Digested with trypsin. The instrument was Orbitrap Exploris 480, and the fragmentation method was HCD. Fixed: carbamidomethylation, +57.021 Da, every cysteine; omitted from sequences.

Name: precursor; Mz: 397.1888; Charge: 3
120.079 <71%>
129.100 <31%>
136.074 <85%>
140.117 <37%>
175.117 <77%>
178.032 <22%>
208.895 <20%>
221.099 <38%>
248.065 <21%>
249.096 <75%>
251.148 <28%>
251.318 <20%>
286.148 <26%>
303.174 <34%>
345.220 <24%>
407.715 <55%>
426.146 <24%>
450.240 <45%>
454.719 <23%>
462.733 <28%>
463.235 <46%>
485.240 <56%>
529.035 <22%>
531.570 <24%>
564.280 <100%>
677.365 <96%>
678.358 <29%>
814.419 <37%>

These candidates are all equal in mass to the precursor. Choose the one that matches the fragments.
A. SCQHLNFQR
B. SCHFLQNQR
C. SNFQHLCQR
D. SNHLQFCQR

A - SCQHLNFQR.

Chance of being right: 99%
Ion assignments:
mz,ion
564.280,y4+
677.365,y5+
175.117,y1+
120.079,immonium F
407.715,y6++
463.235,y7-NH3++
450.240,y3+
814.419,y6+
303.174,y2+
251.148,internal-HL
286.148,y2-NH3+
248.065,b2+